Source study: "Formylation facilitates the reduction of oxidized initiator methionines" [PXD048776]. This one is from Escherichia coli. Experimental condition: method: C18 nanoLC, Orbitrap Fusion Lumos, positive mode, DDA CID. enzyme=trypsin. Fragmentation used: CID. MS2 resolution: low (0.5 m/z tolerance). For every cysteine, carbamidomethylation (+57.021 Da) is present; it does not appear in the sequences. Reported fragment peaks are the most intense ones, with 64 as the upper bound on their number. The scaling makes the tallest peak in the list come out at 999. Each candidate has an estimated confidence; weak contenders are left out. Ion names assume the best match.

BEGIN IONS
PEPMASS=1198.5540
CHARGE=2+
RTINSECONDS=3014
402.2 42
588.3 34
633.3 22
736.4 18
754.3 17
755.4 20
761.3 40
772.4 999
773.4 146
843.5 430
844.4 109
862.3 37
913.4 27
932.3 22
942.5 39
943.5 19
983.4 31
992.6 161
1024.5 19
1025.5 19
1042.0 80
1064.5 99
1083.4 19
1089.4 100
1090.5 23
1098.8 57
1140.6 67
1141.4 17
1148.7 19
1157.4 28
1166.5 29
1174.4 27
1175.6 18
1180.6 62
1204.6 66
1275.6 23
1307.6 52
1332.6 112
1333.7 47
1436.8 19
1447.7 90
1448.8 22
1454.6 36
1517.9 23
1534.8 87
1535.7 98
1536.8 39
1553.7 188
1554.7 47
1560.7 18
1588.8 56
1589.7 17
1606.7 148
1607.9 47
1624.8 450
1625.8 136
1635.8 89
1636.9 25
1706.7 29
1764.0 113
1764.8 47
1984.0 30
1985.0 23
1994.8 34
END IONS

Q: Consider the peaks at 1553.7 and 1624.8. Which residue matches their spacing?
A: Gap of 71.1 observed, consistent with residue mass 71.0 for alanine (A).

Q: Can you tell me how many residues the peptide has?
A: 25 residues long.

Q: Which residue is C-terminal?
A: Arginine, symbol R.

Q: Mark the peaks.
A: 402.2 [y4]; 588.3 [y6]; 772.4 [y8]; 843.5 [y9]; 942.5 [y10]; 1089.4 [y11]; 1204.6 [y12]; 1275.6 [y13]; 1332.6 [y14]; 1447.7 [y15]; 1534.8 [y16]; 1635.8 [y17]; 1706.7 [y18]; 1984.0 [y21]; 992.6 [y21²⁺]; 1042.0 [y22²⁺]; 1098.8 [y23²⁺]; 633.3 [b6]; 761.3 [b8]; 862.3 [b9]; 1064.5 [b11]; 1307.6 [b14]; 1454.6 [b15]; 1553.7 [b16]; 1624.8 [b17]; 1994.8 [b21]; 755.4 [y8-NH3]; 1174.4 [b13-H2O]; 1535.7 [b16-H2O]; 1606.7 [b17-H2O]; 773.4 [y8+i]; 943.5 [y10+i]; 1090.5 [y11+i]; 1333.7 [y14+i]; 1448.8 [y15+i]; 1536.8 [b16-H2O+i]; 1554.7 [b16+i]; 1607.9 [b17-H2O+i]; 1625.8 [b17+i]; 1636.9 [y17+i]; 1985.0 [y21+i]

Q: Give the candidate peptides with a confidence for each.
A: AEIVGYGATSDGADM[+15.9949]VAPSGEGAVR
Conf.: 99%

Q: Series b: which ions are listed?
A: b6, b8, b9, b11, b14, b15, b16, b17 and b21.

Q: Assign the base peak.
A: m/z 772.4 is due to y8, that is, the last 8 residues (PSGEGAVR), charge 1+.

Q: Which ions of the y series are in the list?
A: y4, y6, y8, y9, y10, y11, y12, y13, y14, y15, y16, y17, y18, y21, y22 and y23.